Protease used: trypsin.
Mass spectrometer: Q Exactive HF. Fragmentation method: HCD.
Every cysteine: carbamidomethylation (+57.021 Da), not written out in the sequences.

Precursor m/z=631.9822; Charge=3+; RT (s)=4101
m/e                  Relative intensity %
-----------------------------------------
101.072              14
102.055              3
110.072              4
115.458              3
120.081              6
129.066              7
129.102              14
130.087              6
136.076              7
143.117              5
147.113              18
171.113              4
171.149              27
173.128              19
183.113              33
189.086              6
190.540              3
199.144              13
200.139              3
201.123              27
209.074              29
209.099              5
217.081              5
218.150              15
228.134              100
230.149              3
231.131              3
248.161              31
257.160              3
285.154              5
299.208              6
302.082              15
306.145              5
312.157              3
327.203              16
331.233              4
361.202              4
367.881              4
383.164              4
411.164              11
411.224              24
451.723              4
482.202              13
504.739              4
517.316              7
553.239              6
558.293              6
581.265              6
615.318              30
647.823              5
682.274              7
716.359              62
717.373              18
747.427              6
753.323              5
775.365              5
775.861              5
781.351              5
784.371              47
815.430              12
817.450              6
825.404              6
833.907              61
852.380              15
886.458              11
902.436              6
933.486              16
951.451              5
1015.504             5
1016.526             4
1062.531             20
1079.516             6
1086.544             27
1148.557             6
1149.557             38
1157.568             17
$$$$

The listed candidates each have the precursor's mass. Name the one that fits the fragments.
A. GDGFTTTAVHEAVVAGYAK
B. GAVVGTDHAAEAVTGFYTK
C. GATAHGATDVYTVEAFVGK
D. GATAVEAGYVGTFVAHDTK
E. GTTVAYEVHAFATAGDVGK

B, namely GAVVGTDHAAEAVTGFYTK. The matched b and y ions number 2 for A, 19 for B, 2 for C, 4 for D and 1 for E.

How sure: 99%
Fragment matches: 101.072 -> a2; 102.055 -> immonium E; 110.072 -> immonium H; 120.081 -> immonium F; 129.066 -> b2; 129.102 -> y1-H2O; 130.087 -> y1-NH3; 136.076 -> immonium Y; 143.117 -> internal AV-CO; 147.113 -> y1; 171.113 -> internal AV; 171.149 -> internal VV-CO; 173.128 -> internal VT-CO; 183.113 -> internal VT-H2O; 189.086 -> internal TD-CO; 199.144 -> internal VV; 200.139 -> a3; 201.123 -> internal VT; 217.081 -> internal TD; 228.134 -> b3; 230.149 -> y2-H2O; 231.131 -> y2-NH3; 248.161 -> y2; 299.208 -> a4; 306.145 -> internal TGF; 327.203 -> b4; 411.164 -> internal GTDH; 411.224 -> y3; 504.739 -> b11++; 558.293 -> y4; 615.318 -> y5; 647.823 -> y12++; 716.359 -> y6; 775.365 -> y15-H2O++; 775.861 -> y15-NH3++; 784.371 -> y15++; 815.430 -> y7; 825.404 -> y16-NH3++; 833.907 -> y16++; 886.458 -> y8; 1015.504 -> y9; 1079.516 -> b12; 1086.544 -> y10; 1157.568 -> y11